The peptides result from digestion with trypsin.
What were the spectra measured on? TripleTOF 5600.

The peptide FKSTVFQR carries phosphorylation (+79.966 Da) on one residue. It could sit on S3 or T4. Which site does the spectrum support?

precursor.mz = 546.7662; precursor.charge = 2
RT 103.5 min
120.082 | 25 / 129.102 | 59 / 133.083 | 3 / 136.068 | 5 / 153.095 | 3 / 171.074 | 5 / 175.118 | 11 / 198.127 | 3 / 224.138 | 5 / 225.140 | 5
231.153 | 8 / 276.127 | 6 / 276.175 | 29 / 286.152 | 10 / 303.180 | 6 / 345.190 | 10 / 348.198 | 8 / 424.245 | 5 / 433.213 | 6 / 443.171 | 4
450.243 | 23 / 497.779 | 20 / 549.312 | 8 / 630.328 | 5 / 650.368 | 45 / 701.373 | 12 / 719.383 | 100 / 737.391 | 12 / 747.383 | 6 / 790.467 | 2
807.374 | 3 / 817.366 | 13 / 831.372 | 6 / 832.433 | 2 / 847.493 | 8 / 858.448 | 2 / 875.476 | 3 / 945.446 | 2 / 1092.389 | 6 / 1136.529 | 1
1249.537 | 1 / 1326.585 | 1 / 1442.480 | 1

When tested against b3+ at 443.171 and y5+ at 650.368, the placement at S3 holds and the placement at T4 does not. The modification is on S3: FKS(ph)TVFQR.

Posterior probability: 99%
Interpreted peaks: 120.082 Imm-F, 175.118 y1+, 276.175 b2+, 286.152 y2-NH3+, 303.180 y2+, 345.190 b3-H3PO4+, 424.245 y7-H3PO4++, 433.213 y3-NH3+, 443.171 b3+, 450.243 y3+, 497.779 prec-H3PO4++, 549.312 y4+, 650.368 y5+, 719.383 y6-H3PO4+, 817.366 y6+, 847.493 y7-H3PO4+, 945.446 y7+